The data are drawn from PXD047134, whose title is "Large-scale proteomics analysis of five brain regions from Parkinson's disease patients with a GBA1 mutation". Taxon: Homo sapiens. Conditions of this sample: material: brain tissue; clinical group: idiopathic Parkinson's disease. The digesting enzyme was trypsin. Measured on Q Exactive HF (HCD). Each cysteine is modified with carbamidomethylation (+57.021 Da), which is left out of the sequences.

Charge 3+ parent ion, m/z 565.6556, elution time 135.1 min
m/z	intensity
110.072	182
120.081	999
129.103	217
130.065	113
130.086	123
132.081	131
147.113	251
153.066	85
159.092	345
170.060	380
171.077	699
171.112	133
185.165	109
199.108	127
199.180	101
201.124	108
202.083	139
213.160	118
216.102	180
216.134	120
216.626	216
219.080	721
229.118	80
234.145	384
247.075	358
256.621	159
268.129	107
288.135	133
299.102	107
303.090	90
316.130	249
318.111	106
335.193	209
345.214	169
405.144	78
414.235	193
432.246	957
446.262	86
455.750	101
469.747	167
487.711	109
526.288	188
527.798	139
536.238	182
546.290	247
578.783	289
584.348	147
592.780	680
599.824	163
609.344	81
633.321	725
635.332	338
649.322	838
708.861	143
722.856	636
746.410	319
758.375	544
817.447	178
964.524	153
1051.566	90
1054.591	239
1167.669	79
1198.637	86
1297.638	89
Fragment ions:
147.113: y_1
345.214: y_3
446.262: y_4
1054.591: y_10
527.798: y_10 2+
1167.669: y_11
316.130: b_2
129.103: y_1-H2O
130.086: y_1-NH3
288.135: a_2
110.072: imm(H)
159.092: imm(W)
Peptide matches:
* WEVLIGSTHILTPTK (fairly confident)
PTMs: none; Elemental formula: C79H127N19O22; Precursor mass error: +2.7 ppm; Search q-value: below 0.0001; From protein: Isoform 2 of Syntaxin-binding protein 1 (STXBP1, P61764-2); Location: 563-577; Neutral mass: 1693.945 Da; Order taken from the database: W1-E2, V3-L4, G6-L11, P13-T14
Another precursor seems to contribute: DMASFHERPIIFALSNPTSK (4+), giving y_2 234.145, b_2 247.075, b_3 318.111, y_3 335.193, b_4 405.144, y_4 432.246, y_5 546.290, y_6 633.321, y_7 746.410, y_8 817.447, b_11 1297.638